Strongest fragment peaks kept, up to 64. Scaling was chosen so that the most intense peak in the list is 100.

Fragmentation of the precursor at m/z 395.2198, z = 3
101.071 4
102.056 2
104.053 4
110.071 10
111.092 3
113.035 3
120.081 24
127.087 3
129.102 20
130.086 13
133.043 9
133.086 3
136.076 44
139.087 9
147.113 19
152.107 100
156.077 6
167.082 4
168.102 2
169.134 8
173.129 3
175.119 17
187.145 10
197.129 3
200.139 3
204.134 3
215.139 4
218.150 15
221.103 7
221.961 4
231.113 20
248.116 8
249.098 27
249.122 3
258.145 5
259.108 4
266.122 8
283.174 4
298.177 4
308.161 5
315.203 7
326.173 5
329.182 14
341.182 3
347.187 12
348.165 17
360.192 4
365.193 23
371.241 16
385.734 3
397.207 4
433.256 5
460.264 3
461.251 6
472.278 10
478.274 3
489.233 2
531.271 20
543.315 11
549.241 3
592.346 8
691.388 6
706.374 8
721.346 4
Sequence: QHVIYK(cr)EAK
Estimated confidence: 0.99
Runners-up: none in contention
Mods: crotonylation on K6 | Chemical formula: C55H86N14O15 | Calculated monoisotopic mass: 1182.6397 Da | Cleavages seen: 7 of 8 | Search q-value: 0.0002 | Order taken from the database: Q1-H2
Ions assigned:
101.071 4 a1
102.056 2 imm. E
104.053 4 unassigned
110.071 10 imm. H
111.092 3 unassigned
113.035 3 unassigned
120.081 24 unassigned
127.087 3 unassigned
129.102 20 y1-H2O
130.086 13 y1-NH3
133.043 9 unassigned
133.086 3 unassigned
136.076 44 imm. Y
139.087 9 unassigned
147.113 19 y1
152.107 100 unassigned
156.077 6 unassigned
167.082 4 unassigned
168.102 2 unassigned
169.134 8 unassigned
173.129 3 unassigned
175.119 17 unassigned
187.145 10 unassigned
197.129 3 unassigned
200.139 3 y2-H2O
204.134 3 unassigned
215.139 4 unassigned
218.150 15 y2
221.103 7 unassigned
221.961 4 unassigned
231.113 20 unassigned
248.116 8 b2-H2O
249.098 27 b2-NH3
249.122 3 unassigned
258.145 5 unassigned
259.108 4 unassigned
266.122 8 b2
283.174 4 unassigned
298.177 4 unassigned
308.161 5 unassigned
315.203 7 unassigned
326.173 5 unassigned
329.182 14 y3-H2O
341.182 3 unassigned
347.187 12 y3
348.165 17 b3-NH3
360.192 4 unassigned
365.193 23 b3
371.241 16 unassigned
385.734 3 unassigned
397.207 4 internal K(cr)EA
433.256 5 unassigned
460.264 3 b4-H2O
461.251 6 b4-NH3
472.278 10 unassigned
478.274 3 b4
489.233 2 internal YK(cr)E
531.271 20 unassigned
543.315 11 y4
549.241 3 unassigned
592.346 8 unassigned
691.388 6 unassigned
706.374 8 y5
721.346 4 unassigned

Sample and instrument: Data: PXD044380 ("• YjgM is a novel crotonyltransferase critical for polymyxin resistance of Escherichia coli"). The sample derives from Escherichia coli. Whole-cell protein digested with trypsin; crotonyl-lysine peptides enriched with anti-crotonyl resin; nanoLC on a 15 cm C18 column with a 40 min gradient; NSI Q Exactive Plus MS/MS. Experimental condition: material: whole-cell protein; genotype: wild type; extract: crotonyl-lysine peptide enrichment. Digestion was done with trypsin. Dissociation method: HCD.